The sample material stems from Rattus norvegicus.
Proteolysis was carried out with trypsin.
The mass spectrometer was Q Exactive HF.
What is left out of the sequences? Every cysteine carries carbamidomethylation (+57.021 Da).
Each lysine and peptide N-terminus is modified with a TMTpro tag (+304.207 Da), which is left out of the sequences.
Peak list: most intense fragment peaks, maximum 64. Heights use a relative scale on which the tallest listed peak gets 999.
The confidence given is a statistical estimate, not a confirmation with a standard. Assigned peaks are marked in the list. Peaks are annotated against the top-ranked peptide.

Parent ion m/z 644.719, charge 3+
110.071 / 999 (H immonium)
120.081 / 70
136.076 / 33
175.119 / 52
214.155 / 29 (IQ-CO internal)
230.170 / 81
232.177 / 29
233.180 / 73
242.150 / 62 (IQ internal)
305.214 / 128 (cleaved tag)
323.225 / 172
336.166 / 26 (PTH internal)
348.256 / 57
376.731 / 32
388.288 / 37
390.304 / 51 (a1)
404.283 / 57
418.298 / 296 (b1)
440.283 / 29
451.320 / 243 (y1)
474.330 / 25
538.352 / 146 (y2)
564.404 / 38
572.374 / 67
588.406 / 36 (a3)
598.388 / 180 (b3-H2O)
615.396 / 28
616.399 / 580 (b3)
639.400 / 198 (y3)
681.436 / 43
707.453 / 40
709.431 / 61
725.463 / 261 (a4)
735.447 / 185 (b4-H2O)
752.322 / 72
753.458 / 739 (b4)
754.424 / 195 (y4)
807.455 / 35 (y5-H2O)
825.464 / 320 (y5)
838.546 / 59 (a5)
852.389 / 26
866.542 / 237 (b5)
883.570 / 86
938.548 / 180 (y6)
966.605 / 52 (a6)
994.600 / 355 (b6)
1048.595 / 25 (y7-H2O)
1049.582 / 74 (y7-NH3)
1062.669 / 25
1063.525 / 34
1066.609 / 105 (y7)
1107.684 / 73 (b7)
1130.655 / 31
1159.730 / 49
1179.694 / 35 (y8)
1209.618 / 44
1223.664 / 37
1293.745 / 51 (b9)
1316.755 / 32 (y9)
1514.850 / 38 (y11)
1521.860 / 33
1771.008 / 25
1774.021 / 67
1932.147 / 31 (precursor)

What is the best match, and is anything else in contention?
1. LPTHIQLADTSK (99%)

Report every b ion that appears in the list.
b1, b3, b4, b5, b6, b7 and b9.